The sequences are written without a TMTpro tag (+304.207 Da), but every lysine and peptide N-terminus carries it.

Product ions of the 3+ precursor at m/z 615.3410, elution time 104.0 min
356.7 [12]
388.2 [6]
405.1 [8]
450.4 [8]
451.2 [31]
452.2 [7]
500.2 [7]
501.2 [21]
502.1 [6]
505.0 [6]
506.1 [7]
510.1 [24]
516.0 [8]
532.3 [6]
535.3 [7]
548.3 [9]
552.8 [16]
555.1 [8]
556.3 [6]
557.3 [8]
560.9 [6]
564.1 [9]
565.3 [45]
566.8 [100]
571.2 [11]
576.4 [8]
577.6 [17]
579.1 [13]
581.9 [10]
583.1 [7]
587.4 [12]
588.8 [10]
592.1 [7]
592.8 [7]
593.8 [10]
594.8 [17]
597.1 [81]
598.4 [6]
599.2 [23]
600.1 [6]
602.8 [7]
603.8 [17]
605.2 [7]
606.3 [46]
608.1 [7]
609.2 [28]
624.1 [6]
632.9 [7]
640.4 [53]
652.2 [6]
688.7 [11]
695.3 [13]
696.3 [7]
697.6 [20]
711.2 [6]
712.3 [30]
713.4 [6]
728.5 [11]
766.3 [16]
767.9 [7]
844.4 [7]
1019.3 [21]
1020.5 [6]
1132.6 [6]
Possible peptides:
1. YSTFSEIFNK - 99%
Calculated monoisotopic mass: 1843.0013 Da
Precursor error: -0.1 ppm
Protein: Transketolase-like protein 1 (TKTL1, P51854)
Residues: 318-327
Order not shown by the fragments: Y1-S2, F4-E6
Fragment matches: y1 451.2, y2 565.3, y3 712.3, y3++ 356.7, y7++ 594.8, b2 555.1, b6 1019.3, b6++ 510.1, b7 1132.6, b7++ 566.8, b8++ 640.4, b9++ 697.6, y2-NH3 548.3, y3-NH3 695.3, b6-H2O++ 501.2, p-H2O+++ 609.2, y1 iso1 452.2, y3-NH3 iso1 696.3, y3 iso1 713.4, b6 iso1 1020.5

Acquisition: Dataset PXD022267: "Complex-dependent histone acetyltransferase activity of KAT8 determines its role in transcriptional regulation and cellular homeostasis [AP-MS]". Material from Homo sapiens was analysed. Recorded for this sample: strain: THP-1; material: cells, anti-FLAG immunoprecipitate; treatment: anti-FLAG pull-down; mixed bait: parental, FLAG-KANSL2, FLAG-KANSL3, FLAG-KAT8. The protease used was trypsin. Fragment spectra were generated by CID and measured on Orbitrap Fusion Lumos. Fragment m/z values are accurate only to about 0.5.